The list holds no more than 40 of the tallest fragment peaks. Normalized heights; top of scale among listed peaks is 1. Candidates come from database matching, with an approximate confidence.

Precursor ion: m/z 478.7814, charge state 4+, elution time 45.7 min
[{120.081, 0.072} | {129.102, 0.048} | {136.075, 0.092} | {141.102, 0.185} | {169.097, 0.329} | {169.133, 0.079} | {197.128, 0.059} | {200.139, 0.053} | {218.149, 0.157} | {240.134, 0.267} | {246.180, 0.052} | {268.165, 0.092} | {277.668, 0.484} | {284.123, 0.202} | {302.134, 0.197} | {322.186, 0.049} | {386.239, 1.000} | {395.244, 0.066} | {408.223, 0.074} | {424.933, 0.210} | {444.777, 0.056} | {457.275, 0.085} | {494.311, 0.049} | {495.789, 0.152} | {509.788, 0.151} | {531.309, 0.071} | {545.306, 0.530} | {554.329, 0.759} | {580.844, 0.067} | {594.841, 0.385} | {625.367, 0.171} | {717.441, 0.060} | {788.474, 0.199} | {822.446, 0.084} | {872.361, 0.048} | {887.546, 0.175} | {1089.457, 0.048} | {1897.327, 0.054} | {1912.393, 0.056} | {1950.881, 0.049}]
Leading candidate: DSVAKLHAPVAVVAPAPAAK 99%
Modified residues: none | Molecular formula: C87H146N24O24 | Error: +1.2 ppm | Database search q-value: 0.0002 | Organism: Candidatus Thiodictyon | Precursor neutral mass: 1911.096 Da | Order taken from the database: D1-V3, A4-A8, P9-V10, P17-A18, A19-K20
Assigned peaks: 218.149 is y2, 386.239 is y4, 457.275 is y5, 554.329 is y6, 277.668 is y6^2, 625.367 is y7, 302.134 is b3, 822.446 is b8, 509.788 is b10^2, 545.306 is b11^2, 594.841 is b12^2, 129.102 is y1-H2O, 200.139 is y2-H2O, 284.123 is b3-H2O, 141.102 is int(AP-CO), 169.097 is int(AP), 169.133 is int(PV-CO), 197.128 is int(PV), 240.134 is int(APA), 268.165 is int(APV), 322.186 is int(LHA), 408.223 is int(PAPAA)

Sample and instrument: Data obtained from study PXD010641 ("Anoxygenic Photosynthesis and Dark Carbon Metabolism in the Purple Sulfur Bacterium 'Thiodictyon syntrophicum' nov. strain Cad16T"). Source species: Candidatus Thiodictyon syntrophicum str. Cad16. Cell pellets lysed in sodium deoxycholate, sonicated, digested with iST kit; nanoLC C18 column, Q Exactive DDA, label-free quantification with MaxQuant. Conditions of this sample: strain: Cad16T; genome: GCA_002813775.1; material: cells from in situ dialysis bag culture; medium: autotrophic Pfennig's medium II; setting: Lake Cadagno chemocline, in situ. Enzymatic digestion was performed using trypsin. Instrument = Q Exactive; fragmentation = HCD.